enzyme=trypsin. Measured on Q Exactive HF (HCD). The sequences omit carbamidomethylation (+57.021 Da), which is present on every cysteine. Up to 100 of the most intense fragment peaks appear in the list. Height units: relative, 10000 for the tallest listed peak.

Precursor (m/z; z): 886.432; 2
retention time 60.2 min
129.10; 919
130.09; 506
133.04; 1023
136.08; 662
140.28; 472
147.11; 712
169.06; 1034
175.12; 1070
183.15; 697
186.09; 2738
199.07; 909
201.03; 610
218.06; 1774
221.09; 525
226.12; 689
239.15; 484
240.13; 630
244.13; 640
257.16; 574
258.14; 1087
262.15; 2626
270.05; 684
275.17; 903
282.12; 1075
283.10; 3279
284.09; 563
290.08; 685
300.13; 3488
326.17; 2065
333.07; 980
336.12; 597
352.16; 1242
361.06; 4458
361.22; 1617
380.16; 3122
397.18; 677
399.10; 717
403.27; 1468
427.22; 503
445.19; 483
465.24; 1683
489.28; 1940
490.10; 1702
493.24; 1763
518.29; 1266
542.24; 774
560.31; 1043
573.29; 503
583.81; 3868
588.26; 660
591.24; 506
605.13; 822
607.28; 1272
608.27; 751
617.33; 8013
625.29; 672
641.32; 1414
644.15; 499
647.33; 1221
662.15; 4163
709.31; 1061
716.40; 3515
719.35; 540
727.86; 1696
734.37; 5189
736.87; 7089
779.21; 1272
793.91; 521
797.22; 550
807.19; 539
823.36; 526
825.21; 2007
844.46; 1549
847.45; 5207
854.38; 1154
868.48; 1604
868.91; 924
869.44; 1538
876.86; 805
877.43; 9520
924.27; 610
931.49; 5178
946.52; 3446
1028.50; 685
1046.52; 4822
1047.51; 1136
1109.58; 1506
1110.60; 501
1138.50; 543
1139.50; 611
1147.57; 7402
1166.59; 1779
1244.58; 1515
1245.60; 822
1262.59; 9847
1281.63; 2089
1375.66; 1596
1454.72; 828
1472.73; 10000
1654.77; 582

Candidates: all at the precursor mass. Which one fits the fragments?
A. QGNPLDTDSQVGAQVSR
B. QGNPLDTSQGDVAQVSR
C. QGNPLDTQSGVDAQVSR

A
Matched ions (b and y): 19 for A, 16 for B and 16 for C.

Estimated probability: 99%
Ions assigned: 169.06 [b2-NH3], 175.12 [y1], 186.09 [b2], 262.15 [y2], 282.12 [b3-H2O], 283.10 [b3-NH3], 300.13 [b3], 326.17 [int PLD], 361.22 [y3], 380.16 [b4-NH3], 397.18 [b4], 427.22 [int PLDT], 445.19 [int LDTD], 489.28 [y4], 493.24 [b5-NH3], 542.24 [int PLDTD], 560.31 [y5], 607.28 [b6-H2O], 608.27 [b6-NH3], 617.33 [y6], 625.29 [b6], 709.31 [b7-NH3], 716.40 [y7], 727.86 [y14-H2O 2+], 736.87 [y14 2+], 823.36 [b8-H2O], 844.46 [y8], 877.43 [parent-H2O 2+], 931.49 [y9], 1028.50 [y10-H2O], 1046.52 [y10], 1138.50 [b11-NH3], 1139.50 [b11-NH3 isotope], 1147.57 [y11], 1244.58 [y12-H2O], 1262.59 [y12], 1375.66 [y13], 1454.72 [y14-H2O], 1472.73 [y14]